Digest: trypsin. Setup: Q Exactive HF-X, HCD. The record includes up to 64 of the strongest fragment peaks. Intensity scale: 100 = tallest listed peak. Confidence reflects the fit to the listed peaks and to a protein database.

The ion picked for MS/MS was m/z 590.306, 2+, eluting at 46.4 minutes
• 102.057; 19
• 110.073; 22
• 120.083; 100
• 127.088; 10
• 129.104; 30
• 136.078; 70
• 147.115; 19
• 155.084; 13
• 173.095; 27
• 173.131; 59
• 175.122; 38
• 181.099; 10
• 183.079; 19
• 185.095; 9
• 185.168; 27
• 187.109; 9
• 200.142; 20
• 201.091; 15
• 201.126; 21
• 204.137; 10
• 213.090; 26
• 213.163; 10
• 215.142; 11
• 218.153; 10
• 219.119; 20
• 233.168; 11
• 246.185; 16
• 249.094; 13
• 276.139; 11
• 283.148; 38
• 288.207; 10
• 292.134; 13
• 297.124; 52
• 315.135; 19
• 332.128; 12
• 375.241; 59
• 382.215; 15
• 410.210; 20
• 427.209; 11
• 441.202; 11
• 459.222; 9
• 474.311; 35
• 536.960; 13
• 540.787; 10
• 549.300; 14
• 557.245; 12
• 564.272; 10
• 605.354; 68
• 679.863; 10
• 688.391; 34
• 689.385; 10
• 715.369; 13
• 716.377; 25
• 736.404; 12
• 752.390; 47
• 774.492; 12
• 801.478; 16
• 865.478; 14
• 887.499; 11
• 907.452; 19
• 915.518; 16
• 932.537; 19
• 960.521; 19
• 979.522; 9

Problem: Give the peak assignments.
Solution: 605.354 is y5, 375.241 is y3, 297.124 is b3-H2O, 752.390 is y6, 175.122 is y1, 474.311 is y4, 688.391 is y6-CH4SO, 173.095 is a2, 410.210 is b4-H2O, 183.079 is b2-H2O, 315.135 is b3, 102.057 is a1, 915.518 is y8-CH4SO, 801.478 is y7-CH4SO, 201.091 is b2, 865.478 is y7, 557.245 is b5-H2O, 288.207 is y2, 979.522 is y8

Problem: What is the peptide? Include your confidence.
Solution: {"EANLM[Oxidation]MVSLR": "99%"}

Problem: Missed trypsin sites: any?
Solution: No, none.